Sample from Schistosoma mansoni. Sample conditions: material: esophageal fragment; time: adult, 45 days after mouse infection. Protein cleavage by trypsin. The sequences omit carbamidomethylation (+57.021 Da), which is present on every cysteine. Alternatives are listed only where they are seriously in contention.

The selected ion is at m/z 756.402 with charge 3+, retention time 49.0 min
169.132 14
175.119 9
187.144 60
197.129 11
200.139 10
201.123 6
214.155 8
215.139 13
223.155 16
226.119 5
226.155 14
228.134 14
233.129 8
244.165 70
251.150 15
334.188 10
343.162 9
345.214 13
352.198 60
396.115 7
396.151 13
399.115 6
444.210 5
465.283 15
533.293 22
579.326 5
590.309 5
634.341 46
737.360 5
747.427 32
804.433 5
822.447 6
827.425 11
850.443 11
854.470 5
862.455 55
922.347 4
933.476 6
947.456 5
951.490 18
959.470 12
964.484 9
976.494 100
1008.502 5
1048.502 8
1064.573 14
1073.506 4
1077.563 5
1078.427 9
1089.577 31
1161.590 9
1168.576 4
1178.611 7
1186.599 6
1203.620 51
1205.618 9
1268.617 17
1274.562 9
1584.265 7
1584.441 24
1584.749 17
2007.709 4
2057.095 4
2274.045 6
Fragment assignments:
| m/z | ion |
|---|---|
| 244.165 | y2 +PK |
| 345.214 | y3 +T |
| 533.293 | y5 +ST |
| 634.341 | y6 +T |
| 747.427 | y7 +L |
| 862.455 | y8 +D |
| 976.494 | y9 +N |
| 1089.577 | y10 +L |
| 1203.620 | y11 +N |
| 215.139 | b2 +TI |
| 352.198 | b3 +H |
| 465.283 | b4 +I |
| 579.326 | b5 +N |
| 822.447 | b7 +KD |
| 951.490 | b8 +E |
| 1064.573 | b9 +L |
| 1178.611 | b10 +N |
| 226.155 | y2-H2O |
| 959.470 | y9-NH3 |
| 1186.599 | y11-NH3 |
| 197.129 | b2-H2O |
| 334.188 | b3-H2O |
| 804.433 | b7-H2O |
| 933.476 | b8-H2O |
| 1161.590 | b10-NH3 |
| 187.144 | a2 |
| 200.139 | IN-CO internal |
| 223.155 | IH-CO internal |
| 228.134 | IN internal |
| 251.150 | IH internal |
| 343.162 | LND internal |
| 444.210 | NDLT internal |
Sequence: TIHINKDELNLNDLTSTTPK, probability 99%
PTMs: none
Molecular formula: C97H163N27O35
Calculated monoisotopic mass: 2266.1805 Da
Bond coverage: 15 of 19
Order not shown by the fragments: T1-I2, K6-D7, S16-T17, P19-K20